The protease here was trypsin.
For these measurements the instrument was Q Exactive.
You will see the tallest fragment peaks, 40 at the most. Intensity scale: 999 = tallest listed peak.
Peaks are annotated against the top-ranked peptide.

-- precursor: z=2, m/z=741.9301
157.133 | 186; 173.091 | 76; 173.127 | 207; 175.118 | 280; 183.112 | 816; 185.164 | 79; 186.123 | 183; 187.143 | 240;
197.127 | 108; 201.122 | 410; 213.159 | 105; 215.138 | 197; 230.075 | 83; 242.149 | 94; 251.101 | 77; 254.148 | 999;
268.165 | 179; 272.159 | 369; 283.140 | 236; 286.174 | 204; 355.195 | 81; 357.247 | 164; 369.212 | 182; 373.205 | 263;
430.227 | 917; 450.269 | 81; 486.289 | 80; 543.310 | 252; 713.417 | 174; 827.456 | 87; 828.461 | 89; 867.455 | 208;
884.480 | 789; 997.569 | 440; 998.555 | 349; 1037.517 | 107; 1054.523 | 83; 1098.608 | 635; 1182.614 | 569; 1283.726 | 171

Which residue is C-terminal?
Lysine (K)

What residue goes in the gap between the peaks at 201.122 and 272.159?
The residue mass of alanine (A) is 71.037, which matches the gap of 71.037.

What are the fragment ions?
373.205 y3 +PEK | 430.227 y4 +G | 543.310 y5 +L | 713.417 y7 +GL | 884.480 y9 +GN | 997.569 y10 +L | 1098.608 y11 +T | 201.122 b2 +VT | 272.159 b3 +A | 486.289 b5 +LT | 827.456 b9 | 355.195 y3-H2O | 867.455 y9-NH3 | 183.112 b2-H2O | 254.148 b3-H2O | 173.127 a2 | 173.091 int. TA | 187.143 int. LT-CO | 197.127 int. LT-H2O | 215.138 int. LT | 268.165 int. LGP | 286.174 int. TAL | 828.461 b9 13C

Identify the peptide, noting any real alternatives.
VTALTLGNGLLGPEK - almost certain

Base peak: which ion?
The m/z 254.148 peak is b3-H2O, meaning the first 3 residues (VTA), charge 1+ after loss of water.

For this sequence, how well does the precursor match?
The error is +0.2 ppm, given a calculated m/z of 741.9299.